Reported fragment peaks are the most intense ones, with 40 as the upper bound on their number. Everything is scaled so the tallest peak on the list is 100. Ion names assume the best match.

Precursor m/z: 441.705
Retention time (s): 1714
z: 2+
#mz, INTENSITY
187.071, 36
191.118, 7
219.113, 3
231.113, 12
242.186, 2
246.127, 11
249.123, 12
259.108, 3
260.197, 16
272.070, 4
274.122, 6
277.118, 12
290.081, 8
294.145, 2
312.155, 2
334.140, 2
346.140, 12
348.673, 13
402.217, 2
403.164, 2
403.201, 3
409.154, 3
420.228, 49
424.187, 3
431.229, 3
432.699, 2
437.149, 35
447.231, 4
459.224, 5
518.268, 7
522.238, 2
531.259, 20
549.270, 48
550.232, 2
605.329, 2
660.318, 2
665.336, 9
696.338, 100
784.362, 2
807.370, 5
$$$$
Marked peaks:
260.197: y2+ +LK
420.228: y3+ +C[Carbamidomethyl]
549.270: y4+ +E
696.338: y5+ +F
348.673: y5++
187.071: b2+ +GE
334.140: b3+ +F
242.186: y2-H2O+
402.217: y3-H2O+
403.201: y3-NH3+
531.259: y4-H2O+
807.370: y6-H2O+
432.699: prec-H2O++
246.127: int(C[Carbamidomethyl]L-CO)
249.123: int(EF-CO)
259.108: int(EF-H2O)
272.070: int(EC[Carbamidomethyl]-H2O)
274.122: int(C[Carbamidomethyl]L)
277.118: int(EF)
290.081: int(EC[Carbamidomethyl])
403.164: int(EC[Carbamidomethyl]L)
437.149: int(FEC[Carbamidomethyl])
550.232: int(FEC[Carbamidomethyl]L)
Peptide call: GEFEC[Carbamidomethyl]LK [secure]
Modified residues: carbamidomethylation on C5
Chemical formula: C38H59N9O13S
Monoisotopic mass: 881.3953 Da
Bond coverage: 4 of 6
Source protein: NADH-ubiquinone oxidoreductase (CTHT_0010950, G0S0R3)
Protein positions: 65-71
Taxon: Chaetomium thermophilum
Stretches of unproven order: G1-E2, L6-K7

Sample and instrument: The sample was prepared from Thermochaetoides thermophila. Conditions of this sample: material: purified mitochondrial complex I. The digestion used trypsin. Fragmentation: HCD; instrument: Orbitrap Fusion Lumos.